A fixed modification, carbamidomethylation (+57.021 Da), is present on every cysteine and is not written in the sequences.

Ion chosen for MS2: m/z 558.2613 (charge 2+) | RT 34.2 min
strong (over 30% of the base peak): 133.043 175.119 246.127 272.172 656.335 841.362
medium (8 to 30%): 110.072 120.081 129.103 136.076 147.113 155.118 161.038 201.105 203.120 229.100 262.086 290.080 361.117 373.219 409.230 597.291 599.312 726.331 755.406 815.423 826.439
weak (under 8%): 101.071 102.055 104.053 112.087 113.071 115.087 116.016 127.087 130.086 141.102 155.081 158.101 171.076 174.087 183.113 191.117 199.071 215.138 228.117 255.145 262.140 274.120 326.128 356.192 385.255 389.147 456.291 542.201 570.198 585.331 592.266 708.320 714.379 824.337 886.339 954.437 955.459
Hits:
  CEAVGPEPTR: high, 98%
Mods: only the fixed ones; Monoisotopic mass: 1114.5077 Da; Matched intensity: 30%; Cleavages seen: 6 of 9; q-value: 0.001; Order taken from the database: C1-E2, P6-E7, P8-T9
Peaks accounted for: 102.055: immonium E; 112.087: immonium R-NH3; 133.043: a1; 175.119: y1; 262.086: a2; 290.080: b2; 356.192: y3-NH3; 361.117: b3; 373.219: y3; 599.312: y5; 656.335: y6; 755.406: y7; 826.439: y8

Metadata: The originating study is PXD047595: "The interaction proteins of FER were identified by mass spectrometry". Organism of origin: Arabidopsis thaliana. Digested with trypsin. Spectra from Q Exactive Plus, fragmentation method HCD.